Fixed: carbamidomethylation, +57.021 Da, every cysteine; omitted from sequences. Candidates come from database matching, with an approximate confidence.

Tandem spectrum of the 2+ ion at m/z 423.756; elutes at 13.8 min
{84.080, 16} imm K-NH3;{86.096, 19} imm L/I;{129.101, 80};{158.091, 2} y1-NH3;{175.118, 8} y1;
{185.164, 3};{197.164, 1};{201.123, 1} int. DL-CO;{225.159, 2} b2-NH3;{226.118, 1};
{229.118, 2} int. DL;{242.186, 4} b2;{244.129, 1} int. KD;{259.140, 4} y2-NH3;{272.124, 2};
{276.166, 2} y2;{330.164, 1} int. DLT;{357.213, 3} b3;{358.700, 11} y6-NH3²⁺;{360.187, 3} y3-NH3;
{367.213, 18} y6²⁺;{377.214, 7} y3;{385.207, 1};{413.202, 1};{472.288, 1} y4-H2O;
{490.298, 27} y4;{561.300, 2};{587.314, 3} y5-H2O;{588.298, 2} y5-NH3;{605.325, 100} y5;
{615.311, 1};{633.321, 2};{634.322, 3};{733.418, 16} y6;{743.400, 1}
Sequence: LKDLTTR (0.99)
Modified residues: none
Elemental formula: C36H67N11O12
Monoisotopic mass: 845.4971 Da
Backbone bonds with an ion: 6 of 6
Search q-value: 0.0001
Protein: Heat shock protein 90, putative (TGME49_244560, A0A125YHZ8)
Organism: Toxoplasma gondii
Observed mass: 845.497 Da
Residues whose order the peaks leave open: none

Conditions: Derived from Toxoplasma gondii ME49. Experimental condition: strain: ME49; extract: in-gel tryptic digest. Peptides were generated by digestion with trypsin. Note that the instrument was Orbitrap Eclipse.